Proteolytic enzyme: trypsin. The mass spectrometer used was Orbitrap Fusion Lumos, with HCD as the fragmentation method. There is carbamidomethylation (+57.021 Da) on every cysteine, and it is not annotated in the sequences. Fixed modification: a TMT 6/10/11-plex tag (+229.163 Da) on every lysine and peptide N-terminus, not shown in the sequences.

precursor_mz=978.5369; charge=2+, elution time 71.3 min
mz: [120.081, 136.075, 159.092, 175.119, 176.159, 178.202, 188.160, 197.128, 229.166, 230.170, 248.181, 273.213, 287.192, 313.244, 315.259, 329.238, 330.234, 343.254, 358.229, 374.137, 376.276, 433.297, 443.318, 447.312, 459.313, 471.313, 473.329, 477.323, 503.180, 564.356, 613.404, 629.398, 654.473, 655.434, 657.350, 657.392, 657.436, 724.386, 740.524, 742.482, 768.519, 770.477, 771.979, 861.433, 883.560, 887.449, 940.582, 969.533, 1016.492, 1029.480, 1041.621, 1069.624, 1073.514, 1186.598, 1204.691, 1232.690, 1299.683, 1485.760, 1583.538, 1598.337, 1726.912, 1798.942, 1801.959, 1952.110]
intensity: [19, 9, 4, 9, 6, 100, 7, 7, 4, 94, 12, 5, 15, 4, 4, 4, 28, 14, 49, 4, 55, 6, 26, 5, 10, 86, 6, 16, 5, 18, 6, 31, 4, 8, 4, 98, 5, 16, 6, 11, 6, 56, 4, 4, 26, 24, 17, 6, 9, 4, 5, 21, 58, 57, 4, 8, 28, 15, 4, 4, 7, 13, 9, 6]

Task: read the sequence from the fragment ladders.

From precursor m/z 978.5369 and charge 2+, the neutral mass comes to 1955.059 Da.

With water plus a proton (19.018) as the starting point, the y ladder from the C-terminus reads:
y1 376.276: +357.258 = K(+229.16)
y2 477.323: +101.047 = T
y3 564.356: +87.033 = S
y4 724.386: +160.030 = C(+57.02)
y5 887.449: +163.063 = Y
y6 1016.492: +129.043 = E
y7 1073.514: +57.022 = G
y8 1186.598: +113.084 = L/I
y9 1299.683: +113.085 = L/I
y10 1485.760: +186.077 = W
Remaining mass between the last y ion and MH+: 470.31 = a gap that may be L/I + Q, after taking off the terminal +229.16 (this step gives no order)

b series, read from the N-terminus, starting from a proton (1.007):
b1 287.192: +286.185 = G with the terminal +229.16
b2 358.229: +71.037 = A
b3 471.313: +113.084 = L/I
b4 657.392: +186.079 = W
b5 770.477: +113.085 = L/I
b6 883.560: +113.083 = L/I
b7 940.582: +57.022 = G
b8 1069.624: +129.042 = E
b9 1232.690: +163.066 = Y

We match the spectrum to GALWILGEYCSTK, calculated mass 1955.059 Da. The mass differences alone cannot distinguish L from I.

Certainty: 0.99
Marked peaks:
- immonium Y, 136.075
- immonium W, 159.092
- cleaved tag, 230.170
- b1+, 287.192
- a2+, 330.234
- b2+, 358.229
- y1+, 376.276
- a3+, 443.318
- y2-H2O+, 459.313
- b3+, 471.313
- y2+, 477.323
- y3+, 564.356
- a4+, 629.398
- b4+, 657.392
- y4+, 724.386
- a5+, 742.482
- b5+, 770.477
- b6+, 883.560
- y5+, 887.449
- b7+, 940.582
- precursor-H2O++, 969.533
- y6+, 1016.492
- b8+, 1069.624
- y7+, 1073.514
- y8+, 1186.598
- a9+, 1204.691
- b9+, 1232.690
- y9+, 1299.683
- y10+, 1485.760